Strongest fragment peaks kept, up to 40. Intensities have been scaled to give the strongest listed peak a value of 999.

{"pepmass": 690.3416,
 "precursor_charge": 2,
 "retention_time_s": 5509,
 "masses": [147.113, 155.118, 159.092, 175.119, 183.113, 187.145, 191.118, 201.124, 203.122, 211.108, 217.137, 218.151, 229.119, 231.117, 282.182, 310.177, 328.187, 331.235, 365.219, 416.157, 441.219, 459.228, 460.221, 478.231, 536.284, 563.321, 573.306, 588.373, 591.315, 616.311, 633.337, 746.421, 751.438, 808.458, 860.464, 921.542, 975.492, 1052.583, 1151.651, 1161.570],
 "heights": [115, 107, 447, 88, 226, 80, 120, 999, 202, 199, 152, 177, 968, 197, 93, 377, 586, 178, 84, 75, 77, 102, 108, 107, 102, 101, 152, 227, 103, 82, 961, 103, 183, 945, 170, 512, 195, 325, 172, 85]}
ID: FAWDNLPPYTR
P(correct): 0.99
Mods: none | Molecular formula: C66H90N16O17 | Calculated monoisotopic mass: 1378.6670 Da | Explained intensity: 24% | Cleavages seen: 7 of 10 | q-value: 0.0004 | Protein's organism: Danio rerio | Neutral mass: 1378.669 Da | Order not fixed by the main ion series: F1-A2, P8-T10
Fragment ions: y1 at 175.119, y4 at 536.284, y5 at 633.337, y6 at 746.421, y7 at 860.464, y8 at 975.492, y9 at 1161.570, y5-NH3 at 616.311, a2 at 191.118, internal WDN at 416.157, Imm-W at 159.092
Probably co-isolated: EVVMLGYGSLIAK (2+), giving y1 at 147.113, y2 at 218.151, b2 at 229.119, b3 at 328.187, y3 at 331.235, b4 at 459.228, y6 at 588.373, y7 at 751.438, y8 at 808.458, y9 at 921.542, y10 at 1052.583, y11 at 1151.651

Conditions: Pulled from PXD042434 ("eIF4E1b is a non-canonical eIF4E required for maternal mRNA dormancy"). Sample source (organism): Danio rerio. Enzyme used for proteolysis: trypsin. Frag. method: HCD.